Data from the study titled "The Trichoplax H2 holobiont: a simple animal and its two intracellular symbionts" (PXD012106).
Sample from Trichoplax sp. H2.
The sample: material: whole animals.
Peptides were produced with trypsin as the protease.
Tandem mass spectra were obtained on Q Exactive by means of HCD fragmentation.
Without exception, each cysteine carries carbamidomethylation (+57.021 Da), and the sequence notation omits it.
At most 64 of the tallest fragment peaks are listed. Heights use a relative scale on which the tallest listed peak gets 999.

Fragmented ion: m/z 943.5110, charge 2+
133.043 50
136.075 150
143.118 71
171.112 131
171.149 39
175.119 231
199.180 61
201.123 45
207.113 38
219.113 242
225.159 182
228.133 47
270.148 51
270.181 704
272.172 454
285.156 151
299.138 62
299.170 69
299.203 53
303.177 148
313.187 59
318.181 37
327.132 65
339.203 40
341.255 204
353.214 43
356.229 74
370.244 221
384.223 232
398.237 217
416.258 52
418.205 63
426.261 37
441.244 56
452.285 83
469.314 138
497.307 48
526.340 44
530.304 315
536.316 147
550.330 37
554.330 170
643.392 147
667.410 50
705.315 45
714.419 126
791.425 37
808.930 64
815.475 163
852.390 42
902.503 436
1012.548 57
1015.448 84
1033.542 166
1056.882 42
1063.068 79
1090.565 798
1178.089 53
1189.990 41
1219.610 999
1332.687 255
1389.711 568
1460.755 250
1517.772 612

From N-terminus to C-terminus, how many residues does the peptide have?
Residues: 19.

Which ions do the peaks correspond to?
y1 +R (175.119), y2 +Q (303.177), y3 +I (416.258), y4 +N (530.304), y5 +I (643.392), y6 +A (714.419), y7 +T (815.475), y8 +S (902.503), y9 +M (1033.542), y10 +G (1090.565), y11 +E (1219.610), y12 +I (1332.687), y13 +G (1389.711), y14 +A (1460.755), y15 +G (1517.772), y16^2 +V (808.930), b2 +IG (171.112), b3 +V (270.181), b6 +VGA (497.307), b7 +G (554.330), b8 +I (667.410), b7-H2O (536.316), a2 (143.118), a6 (469.314), int. IN (228.133), int. VGAG (285.156), int. AIN (299.170), int. GVVG (313.187)

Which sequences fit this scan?
IGVVGAGIEGMSTAINIQR (very strong, 99%)